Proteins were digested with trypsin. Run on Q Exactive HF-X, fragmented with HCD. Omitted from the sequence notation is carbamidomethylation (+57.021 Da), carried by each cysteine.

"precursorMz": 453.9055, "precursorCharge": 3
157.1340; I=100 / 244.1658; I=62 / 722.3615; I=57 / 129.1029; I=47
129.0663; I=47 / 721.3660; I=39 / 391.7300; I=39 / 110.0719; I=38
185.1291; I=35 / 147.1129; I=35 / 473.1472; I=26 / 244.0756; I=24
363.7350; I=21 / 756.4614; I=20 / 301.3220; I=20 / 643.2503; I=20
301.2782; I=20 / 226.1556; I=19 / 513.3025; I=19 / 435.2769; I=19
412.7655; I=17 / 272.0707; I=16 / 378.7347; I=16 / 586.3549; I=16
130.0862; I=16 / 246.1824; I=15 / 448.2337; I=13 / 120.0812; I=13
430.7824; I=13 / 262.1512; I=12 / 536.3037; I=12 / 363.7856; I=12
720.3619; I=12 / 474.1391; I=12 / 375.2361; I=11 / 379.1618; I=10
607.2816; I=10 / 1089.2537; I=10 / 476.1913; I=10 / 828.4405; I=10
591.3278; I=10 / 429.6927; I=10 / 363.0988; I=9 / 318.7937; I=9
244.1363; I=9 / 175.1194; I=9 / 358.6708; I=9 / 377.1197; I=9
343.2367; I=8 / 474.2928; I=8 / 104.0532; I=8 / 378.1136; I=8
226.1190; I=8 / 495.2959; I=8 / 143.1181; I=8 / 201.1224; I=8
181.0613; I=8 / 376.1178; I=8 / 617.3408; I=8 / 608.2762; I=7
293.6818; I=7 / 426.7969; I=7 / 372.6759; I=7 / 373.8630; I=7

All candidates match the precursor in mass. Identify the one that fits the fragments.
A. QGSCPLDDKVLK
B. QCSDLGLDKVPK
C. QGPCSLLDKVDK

The answer is B, QCSDLGLDKVPK. Series b and y, matched ions: 1 for A, 9 for B and 1 for C.

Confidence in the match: near certain, 99%
Assigned peaks: 129.1029 [y1-18]; 130.0862 [y1-17]; 147.1129 [y1]; 226.1556 [y2-18]; 244.1658 [y2]; 272.0707 [b2-17]; 293.6818 [y5^2]; 343.2367 [y3]; 363.0988 [internal CSD]; 378.7347 [y7^2]; 435.2769 [y8^2]; 473.1472 [b4-18]; 536.3037 [y10^2]; 586.3549 [y5]; 643.2503 [b6-18]; 756.4614 [y7]